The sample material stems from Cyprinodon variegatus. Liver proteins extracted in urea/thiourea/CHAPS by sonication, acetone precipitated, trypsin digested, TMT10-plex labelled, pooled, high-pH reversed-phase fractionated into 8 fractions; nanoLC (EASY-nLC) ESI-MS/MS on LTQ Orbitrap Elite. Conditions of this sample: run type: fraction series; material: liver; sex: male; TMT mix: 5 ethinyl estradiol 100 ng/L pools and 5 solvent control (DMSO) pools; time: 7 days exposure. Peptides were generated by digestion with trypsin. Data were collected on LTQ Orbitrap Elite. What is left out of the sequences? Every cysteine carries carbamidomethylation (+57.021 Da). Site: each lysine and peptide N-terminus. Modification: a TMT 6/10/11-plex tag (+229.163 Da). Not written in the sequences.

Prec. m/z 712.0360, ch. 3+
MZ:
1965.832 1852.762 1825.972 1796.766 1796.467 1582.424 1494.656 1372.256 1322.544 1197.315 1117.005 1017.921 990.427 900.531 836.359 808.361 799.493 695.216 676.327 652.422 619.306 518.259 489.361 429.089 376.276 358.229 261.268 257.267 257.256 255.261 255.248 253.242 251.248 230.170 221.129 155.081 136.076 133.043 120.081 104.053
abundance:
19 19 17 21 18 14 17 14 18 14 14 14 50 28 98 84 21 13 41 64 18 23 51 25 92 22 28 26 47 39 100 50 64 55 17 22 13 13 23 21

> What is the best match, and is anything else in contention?
QCTGCPGMITFYIK
P(correct): 99%

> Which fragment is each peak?
104.053 -> immonium M | 120.081 -> immonium F | 133.043 -> immonium C(cam) | 136.076 -> immonium Y | 155.081 -> internal-PG | 230.170 -> tag ion | 358.229 -> b1 | 376.276 -> y1 | 489.361 -> y2 | 518.259 -> b2 | 619.306 -> b3 | 652.422 -> y3 | 676.327 -> b4 | 799.493 -> y4 | 808.361 -> a5 | 836.359 -> b5 | 900.531 -> y5 | 990.427 -> b7

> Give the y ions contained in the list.
y1, y2, y3, y4 and y5.

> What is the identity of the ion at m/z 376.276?
That's y1 at m/z 376.276, in other words the last residue (K), charge 1+.